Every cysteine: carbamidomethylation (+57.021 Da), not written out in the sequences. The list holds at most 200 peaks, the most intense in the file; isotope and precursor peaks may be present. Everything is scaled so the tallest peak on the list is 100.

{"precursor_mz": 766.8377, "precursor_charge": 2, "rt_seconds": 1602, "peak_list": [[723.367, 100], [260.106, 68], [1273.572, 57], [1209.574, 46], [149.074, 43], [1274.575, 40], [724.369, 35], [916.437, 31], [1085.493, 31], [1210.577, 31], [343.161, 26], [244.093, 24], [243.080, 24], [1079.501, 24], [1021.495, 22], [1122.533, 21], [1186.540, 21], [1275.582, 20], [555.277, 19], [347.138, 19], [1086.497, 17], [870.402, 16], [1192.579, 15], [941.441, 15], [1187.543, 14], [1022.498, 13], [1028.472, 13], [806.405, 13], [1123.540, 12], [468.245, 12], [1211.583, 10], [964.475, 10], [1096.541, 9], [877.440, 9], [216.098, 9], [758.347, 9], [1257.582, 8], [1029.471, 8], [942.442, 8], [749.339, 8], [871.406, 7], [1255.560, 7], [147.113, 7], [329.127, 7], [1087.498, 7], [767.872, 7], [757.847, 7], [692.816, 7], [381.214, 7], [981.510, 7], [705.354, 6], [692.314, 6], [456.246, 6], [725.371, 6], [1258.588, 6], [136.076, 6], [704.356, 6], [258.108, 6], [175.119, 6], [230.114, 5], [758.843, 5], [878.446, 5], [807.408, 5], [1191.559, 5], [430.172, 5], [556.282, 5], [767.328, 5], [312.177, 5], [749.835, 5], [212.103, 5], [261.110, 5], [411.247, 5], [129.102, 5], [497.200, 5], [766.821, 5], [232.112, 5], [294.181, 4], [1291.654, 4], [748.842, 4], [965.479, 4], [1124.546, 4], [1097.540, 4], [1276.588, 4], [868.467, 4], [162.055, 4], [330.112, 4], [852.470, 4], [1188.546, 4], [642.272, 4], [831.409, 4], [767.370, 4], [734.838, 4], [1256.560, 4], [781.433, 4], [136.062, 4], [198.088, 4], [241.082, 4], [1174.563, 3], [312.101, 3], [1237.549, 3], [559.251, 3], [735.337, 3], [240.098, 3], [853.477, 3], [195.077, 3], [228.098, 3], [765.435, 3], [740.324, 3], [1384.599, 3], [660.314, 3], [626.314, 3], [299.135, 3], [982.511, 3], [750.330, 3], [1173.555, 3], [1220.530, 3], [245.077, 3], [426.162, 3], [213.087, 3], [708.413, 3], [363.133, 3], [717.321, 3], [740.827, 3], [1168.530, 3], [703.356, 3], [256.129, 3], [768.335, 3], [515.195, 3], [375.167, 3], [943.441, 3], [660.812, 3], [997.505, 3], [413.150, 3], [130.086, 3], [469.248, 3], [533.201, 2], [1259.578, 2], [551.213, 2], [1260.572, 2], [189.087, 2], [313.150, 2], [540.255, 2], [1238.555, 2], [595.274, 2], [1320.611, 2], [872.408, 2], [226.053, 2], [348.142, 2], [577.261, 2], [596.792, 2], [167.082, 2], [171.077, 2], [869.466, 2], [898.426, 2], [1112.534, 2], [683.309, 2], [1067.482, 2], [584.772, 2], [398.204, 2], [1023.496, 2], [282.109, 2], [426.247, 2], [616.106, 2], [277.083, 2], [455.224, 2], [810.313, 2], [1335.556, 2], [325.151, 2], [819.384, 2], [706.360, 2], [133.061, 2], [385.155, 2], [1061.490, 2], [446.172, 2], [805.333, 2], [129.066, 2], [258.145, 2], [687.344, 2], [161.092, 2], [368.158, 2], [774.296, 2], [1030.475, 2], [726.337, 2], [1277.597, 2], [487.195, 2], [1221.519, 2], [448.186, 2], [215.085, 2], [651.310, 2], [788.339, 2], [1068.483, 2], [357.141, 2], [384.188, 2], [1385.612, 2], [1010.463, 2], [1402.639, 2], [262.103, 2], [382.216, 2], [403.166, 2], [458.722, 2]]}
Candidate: MQSTGSAM[Oxidation]PASSSFK (99%)
Mods: oxidation on M8; Formula: C62H101N17O24S2; Theoretical neutral mass: 1531.6647 Da; Mass error: -2.5 ppm; Backbone bonds with an ion: 13 of 14; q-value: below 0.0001; Measured neutral mass: 1531.661 Da
Peak assignments:
y1-H2O	129.10
y1-NH3	130.09
y1	147.11
int ST-CO	161.09
int ST-H2O	171.08
int ST	189.09
int QS-H2O	198.09
int QS	216.10
a2	232.11
b2-NH3	243.08
int SSS-H2O	244.09
int PAS	256.13
b2	260.11
b2 M+1	261.11
int SSS	262.10
y2	294.18
b3-H2O	329.13
b3-NH3	330.11
int PASS	343.16
b3	347.14
b3 M+1	348.14
int GSAM[Oxidation]	363.13
y3	381.21
y3 M+1	382.22
int SAM[Oxidation]P	403.17
b4-H2O	430.17
b4	448.19
y4	468.25
y4 M+1	469.25
b5-H2O	487.20
y5	555.28
y5 M+1	556.28
int PASSSF	577.26
y12-H2O++	584.77
y6	626.31
y14-H2O++	692.31
y14-H2O++ M+1	692.82
y7-H2O	705.35
y7-H2O M+1	706.36
y7	723.37
y7 M+1	724.37
y7 M+2	725.37
precursor-CH4SO++	734.84
precursor-CH4SO++ M+1	735.34
y8-CH4SO	806.41
y8-CH4SO M+1	807.41
b8	810.31
y8	870.40
y8 M+1	871.41
y8 M+2	872.41
y9-CH4SO	877.44
y9-CH4SO M+1	878.45
y9	941.44
y9 M+1	942.44
y9 M+2	943.44
y10-CH4SO	964.48
y10-CH4SO M+1	965.48
y10-H2O	1010.46
y11-CH4SO	1021.50
y11-CH4SO M+1	1022.50
y11-CH4SO M+2	1023.50
y10	1028.47
y10 M+1	1029.47
y10 M+2	1030.48
y11-H2O	1067.48
y11-H2O M+1	1068.48
y11	1085.49
y11 M+1	1086.50
y11 M+2	1087.50
y12-H2O	1168.53
y12	1186.54
y12 M+1	1187.54
y12 M+2	1188.55
y13-CH4SO	1209.57
y13-CH4SO M+1	1210.58
y13-CH4SO M+2	1211.58
y13-H2O	1255.56
y13-H2O M+1	1256.56
y13	1273.57
y13 M+1	1274.58
y13 M+2	1275.58
y13 M+3	1276.59
y14-NH3	1384.60
y14-NH3 M+1	1385.61

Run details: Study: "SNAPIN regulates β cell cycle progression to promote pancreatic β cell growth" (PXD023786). Organism of origin: Mus musculus. Recorded for this sample: strain: Min6; material: pancreatic beta cell line cells; treatment: anti-Flag pull-down; extract: Flag immunoprecipitation eluate. For digestion, trypsin was used. MS2 spectra: HCD, acquired on Orbitrap Fusion Lumos.